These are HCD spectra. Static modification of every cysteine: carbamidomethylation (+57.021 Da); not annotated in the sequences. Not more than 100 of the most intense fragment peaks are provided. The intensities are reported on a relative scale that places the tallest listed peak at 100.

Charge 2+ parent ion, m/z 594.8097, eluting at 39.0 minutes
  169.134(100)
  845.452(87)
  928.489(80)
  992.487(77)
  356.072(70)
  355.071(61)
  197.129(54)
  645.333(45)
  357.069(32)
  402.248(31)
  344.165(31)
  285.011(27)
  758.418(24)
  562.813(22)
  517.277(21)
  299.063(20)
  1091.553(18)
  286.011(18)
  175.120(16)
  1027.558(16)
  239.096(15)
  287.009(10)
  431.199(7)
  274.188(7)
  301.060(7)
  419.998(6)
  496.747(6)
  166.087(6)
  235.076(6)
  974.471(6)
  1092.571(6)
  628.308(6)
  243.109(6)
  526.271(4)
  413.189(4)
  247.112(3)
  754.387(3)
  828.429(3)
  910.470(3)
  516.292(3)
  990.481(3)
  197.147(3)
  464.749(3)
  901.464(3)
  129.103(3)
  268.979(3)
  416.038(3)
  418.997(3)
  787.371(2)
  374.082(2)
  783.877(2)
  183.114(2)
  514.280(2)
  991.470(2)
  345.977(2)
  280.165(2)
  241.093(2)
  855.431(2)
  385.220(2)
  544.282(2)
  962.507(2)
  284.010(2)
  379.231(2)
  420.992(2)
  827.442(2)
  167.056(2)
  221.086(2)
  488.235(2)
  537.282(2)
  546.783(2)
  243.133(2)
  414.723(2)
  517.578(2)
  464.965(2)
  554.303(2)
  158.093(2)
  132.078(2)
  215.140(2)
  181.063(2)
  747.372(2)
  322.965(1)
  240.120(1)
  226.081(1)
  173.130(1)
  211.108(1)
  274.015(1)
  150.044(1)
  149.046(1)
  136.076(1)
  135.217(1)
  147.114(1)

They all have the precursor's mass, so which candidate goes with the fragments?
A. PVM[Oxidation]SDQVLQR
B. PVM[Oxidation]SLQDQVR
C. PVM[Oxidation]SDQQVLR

Result: B, PVM[Oxidation]SLQDQVR.

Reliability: very strong
Matched peaks:
158.093	y1-NH3
169.134	a2
175.120	y1
197.129	b2
235.076	int. M[Oxidation]S
247.112	int. VM[Oxidation]
274.188	y2
280.165	b3-CH4SO
344.165	b3
385.220	y3-NH3
402.248	y3
413.189	b4-H2O
431.199	b4
464.749	y8-CH4SO^2
488.235	y8-NH3^2
496.747	y8^2
517.277	y4
526.271	b5-H2O
537.282	y9-H2O^2
544.282	b5
562.813	precursor-CH4SO^2
628.308	y5-NH3
645.333	y5
758.418	y6
787.371	b7
827.442	y7-H2O
828.429	y7-NH3
845.452	y7
928.489	y8-CH4SO
974.471	y8-H2O
992.487	y8
1027.558	y9-CH4SO
1091.553	y9